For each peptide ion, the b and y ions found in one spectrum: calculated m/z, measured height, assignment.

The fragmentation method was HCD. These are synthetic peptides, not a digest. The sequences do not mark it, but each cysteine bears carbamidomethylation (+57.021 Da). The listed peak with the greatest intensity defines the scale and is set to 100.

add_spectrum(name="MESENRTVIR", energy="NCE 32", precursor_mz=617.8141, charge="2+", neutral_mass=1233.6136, mz=[1060.509, 947.425, 848.357, 747.309, 552.294, 487.773, 477.165, 387.271, 379.735, 348.122, 288.203, 261.090, 175.119], abundance=[34, 17, 5, 6, 6, 100, 4, 5, 56, 7, 7, 25, 93], annotation=["b9+", "b8+", "b7+", "b6+", "y9++", "y8++", "b4+", "y3+", "y6++", "b3+", "y2+", "b2+", "y1+"])

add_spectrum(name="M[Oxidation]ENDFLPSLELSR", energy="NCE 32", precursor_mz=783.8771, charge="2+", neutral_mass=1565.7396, mz=[1419.711, 1290.669, 1176.626, 1061.599, 914.531, 801.446, 766.308, 704.394, 653.224, 617.362, 506.155, 504.278, 457.769, 401.227, 391.128, 375.235, 277.085, 262.151, 175.119], abundance=[2, 14, 12, 17, 24, 100, 1, 4, 5, 2, 13, 4, 1, 1, 5, 6, 10, 3, 3], annotation=["y12+", "y11+", "y10+", "y9+", "y8+", "y7+", "b6+", "y6+", "b5+", "y5+", "b4+", "y4+", "y8++", "y7++", "b3+", "y3+", "b2+", "y2+", "y1+"])

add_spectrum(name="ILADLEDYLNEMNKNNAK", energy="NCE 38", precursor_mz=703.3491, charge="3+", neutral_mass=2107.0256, mz=[1582.717, 1453.674, 1338.647, 1175.584, 1160.583, 1062.500, 948.457, 941.436, 933.456, 848.404, 819.414, 791.862, 727.341, 688.374, 669.827, 588.296, 574.331, 531.753, 474.732, 446.236, 413.239, 332.193, 298.213, 227.175, 218.150, 147.113], abundance=[2, 10, 14, 27, 3, 57, 28, 3, 6, 6, 42, 3, 7, 37, 10, 8, 30, 9, 3, 46, 13, 23, 7, 100, 25, 31], annotation=["y13+", "y12+", "y11+", "y10+", "b10+", "y9+", "y8+", "y16++", "b8+", "y14++", "y7+", "y13++", "y12++", "y6+", "y11++", "y10++", "y5+", "y9++", "y8++", "y4+", "b4+", "y3+", "b3+", "b2+", "y2+", "y1+"])